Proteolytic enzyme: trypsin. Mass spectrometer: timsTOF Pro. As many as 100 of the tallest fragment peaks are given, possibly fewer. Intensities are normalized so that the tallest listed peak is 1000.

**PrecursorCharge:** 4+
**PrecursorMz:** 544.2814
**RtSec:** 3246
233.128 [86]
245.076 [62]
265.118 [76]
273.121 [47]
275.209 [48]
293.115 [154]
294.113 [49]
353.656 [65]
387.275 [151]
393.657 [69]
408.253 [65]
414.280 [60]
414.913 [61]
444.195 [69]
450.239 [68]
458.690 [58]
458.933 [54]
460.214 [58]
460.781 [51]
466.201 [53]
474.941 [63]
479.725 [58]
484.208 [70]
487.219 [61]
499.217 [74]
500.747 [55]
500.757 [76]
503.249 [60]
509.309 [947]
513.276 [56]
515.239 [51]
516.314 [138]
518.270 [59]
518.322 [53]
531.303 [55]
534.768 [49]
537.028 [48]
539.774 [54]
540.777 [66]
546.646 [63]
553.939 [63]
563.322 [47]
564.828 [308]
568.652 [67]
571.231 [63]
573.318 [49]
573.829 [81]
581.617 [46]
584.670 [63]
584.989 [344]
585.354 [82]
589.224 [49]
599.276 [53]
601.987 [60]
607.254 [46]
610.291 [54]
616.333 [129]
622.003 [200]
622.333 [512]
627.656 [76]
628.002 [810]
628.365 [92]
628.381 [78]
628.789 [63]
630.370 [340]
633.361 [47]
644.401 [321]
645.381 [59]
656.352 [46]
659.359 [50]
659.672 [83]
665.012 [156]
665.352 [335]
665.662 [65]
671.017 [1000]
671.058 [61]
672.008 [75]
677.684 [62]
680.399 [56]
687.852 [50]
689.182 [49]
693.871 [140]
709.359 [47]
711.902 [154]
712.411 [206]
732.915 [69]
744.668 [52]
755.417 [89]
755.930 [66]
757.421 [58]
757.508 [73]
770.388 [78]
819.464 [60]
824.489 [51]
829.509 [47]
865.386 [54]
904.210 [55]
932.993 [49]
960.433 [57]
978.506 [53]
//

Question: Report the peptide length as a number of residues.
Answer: The peptide has 17 residues.

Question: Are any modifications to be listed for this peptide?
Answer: Negative.

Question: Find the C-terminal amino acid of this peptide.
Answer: Arginine, symbol R.

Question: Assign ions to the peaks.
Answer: 387.275 y_3, 516.314 y_4, 460.781 y_7^2, 509.309 y_8^2, 573.829 y_9^2, 630.370 y_10^2, 711.902 y_11^2, 474.941 y_11^3, 755.417 y_12^2, 819.464 y_13^2, 546.646 y_13^3, 584.989 y_14^3, 628.002 y_15^3, 671.017 y_16^3, 293.115 b_2, 564.828 y_9-H2O^2, 932.993 y_15-NH3^2, 265.118 a_2, 539.774 prec-H2O^4, 245.076 int(ED), 503.249 int(YLEP)

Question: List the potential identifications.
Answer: YEEDKSYLEPYLKEVIR [0.99]